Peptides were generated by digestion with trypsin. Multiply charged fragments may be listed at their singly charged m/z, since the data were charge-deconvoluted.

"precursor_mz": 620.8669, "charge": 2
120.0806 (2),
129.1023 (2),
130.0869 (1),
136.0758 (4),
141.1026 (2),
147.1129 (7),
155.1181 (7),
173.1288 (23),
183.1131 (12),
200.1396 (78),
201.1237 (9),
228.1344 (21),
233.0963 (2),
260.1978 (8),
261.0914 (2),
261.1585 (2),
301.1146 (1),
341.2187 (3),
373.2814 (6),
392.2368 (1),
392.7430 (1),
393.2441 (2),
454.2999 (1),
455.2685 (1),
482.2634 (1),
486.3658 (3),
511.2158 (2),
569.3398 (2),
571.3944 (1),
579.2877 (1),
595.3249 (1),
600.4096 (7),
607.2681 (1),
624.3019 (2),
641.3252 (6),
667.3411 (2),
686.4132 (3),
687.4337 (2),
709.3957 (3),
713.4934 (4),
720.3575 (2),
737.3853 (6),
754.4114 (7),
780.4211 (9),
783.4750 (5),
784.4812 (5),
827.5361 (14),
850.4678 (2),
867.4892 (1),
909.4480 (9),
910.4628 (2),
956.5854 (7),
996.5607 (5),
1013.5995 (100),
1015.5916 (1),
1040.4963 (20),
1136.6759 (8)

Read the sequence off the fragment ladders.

A neutral mass of 1239.719 Da follows from the precursor at m/z 620.8669 with charge 2+.

With water plus a proton (19.018) as the starting point, the y ladder from the C-terminus reads:
y1 147.1129: +128.0951 = K
y2 260.1978: +113.0849 = L/I
y3 373.2814: +113.0836 = L/I
y4 486.3658: +113.0844 = L/I
y5 600.4096: +114.0438 = N
y6 713.4934: +113.0838 = L/I
y7 827.5361: +114.0427 = N
y8 956.5854: +129.0493 = E
y9 1013.5995: +57.0141 = G
Beyond the last y ion, up to the whole peptide (MH+): 227.13 = a gap consistent with A + R, or L/I + N, or Q + V

b series (read from the N-terminus; start 1.007, a proton):
b2 228.1344: +227.1271 = a gap consistent with A + R, or L/I + N, or Q + V
b? 641.3252: +413.1908 = a gap (residues unknown)

What the steps support is <gap 227.1271>GENLNLLLK; they leave the rest open. L is written for L/I.

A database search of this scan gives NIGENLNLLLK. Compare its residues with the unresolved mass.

The gap of 227.1271 is NI, calculated 227.127.
Its calculated mass is 1239.719 Da, and the precursor gives 1239.719.

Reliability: 99%
Peak identities: 129.1023 -> y1-H2O, 130.0869 -> y1-NH3, 147.1129 -> y1, 200.1396 -> a2, 228.1344 -> b2, 260.1978 -> y2, 301.1146 -> int GEN, 341.2187 -> int LNL, 373.2814 -> y3, 454.2999 -> int LNLL, 486.3658 -> y4, 511.2158 -> b5-NH3, 600.4096 -> y5, 624.3019 -> b6-NH3, 641.3252 -> b6, 713.4934 -> y6, 827.5361 -> y7, 956.5854 -> y8, 1013.5995 -> y9